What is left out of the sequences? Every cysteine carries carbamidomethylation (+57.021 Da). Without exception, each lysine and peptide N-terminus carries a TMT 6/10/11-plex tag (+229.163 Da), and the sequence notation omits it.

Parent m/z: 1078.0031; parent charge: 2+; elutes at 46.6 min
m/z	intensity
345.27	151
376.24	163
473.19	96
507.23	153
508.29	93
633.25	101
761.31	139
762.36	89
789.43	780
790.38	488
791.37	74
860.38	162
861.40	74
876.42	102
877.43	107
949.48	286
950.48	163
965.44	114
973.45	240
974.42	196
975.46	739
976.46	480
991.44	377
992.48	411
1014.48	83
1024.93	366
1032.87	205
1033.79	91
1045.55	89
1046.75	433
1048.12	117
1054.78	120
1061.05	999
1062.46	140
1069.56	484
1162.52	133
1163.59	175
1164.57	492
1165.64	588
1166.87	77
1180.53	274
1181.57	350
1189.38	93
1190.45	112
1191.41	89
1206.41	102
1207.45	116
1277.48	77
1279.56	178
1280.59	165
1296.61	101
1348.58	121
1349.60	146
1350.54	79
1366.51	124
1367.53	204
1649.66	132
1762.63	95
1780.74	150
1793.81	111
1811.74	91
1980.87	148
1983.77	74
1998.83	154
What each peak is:
* 376.24 = y1
* 965.44 = y6
* 1180.53 = y8
* 345.27 = b1
* 473.19 = b2
* 633.25 = b3
* 761.31 = b4
* 860.38 = b5
* 975.46 = b6
* 1062.46 = b7
* 1190.45 = b8
* 1163.59 = y8-NH3
* 1277.48 = y9-H2O
* 1793.81 = y13-NH3
* 1045.55 = b7-NH3
* 1762.63 = b13-NH3
* 1162.52 = y8-H2O or a8
* 762.36 = b4 13C
* 861.40 = b5 13C
* 976.46 = b6 13C
* 1191.41 = b8 13C
Peptide call: DQCQVDSQCPGQM(ox)K
Probability: 80%
Alternatives: DQCQVDSQCP(ox)GQMK (15%)
Too few site-determining ions to place the modification firmly.
Organism: Homo sapiens

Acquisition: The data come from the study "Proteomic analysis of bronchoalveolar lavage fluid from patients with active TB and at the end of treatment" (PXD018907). Organism(s): Homo sapiens. Sample details: material: bronchoalveolar lavage fluid supernatant; mixed groups: active TB pretreatment and end of treatment in one TMT set; extract: albumin and IgG depleted, C18 StageTip fractionated peptides; fraction: fraction 2. Peptides were produced with trypsin as the protease. Acquisition: CID on Orbitrap Fusion Lumos. Low-resolution MS/MS; allow 0.5 m/z on fragment masses.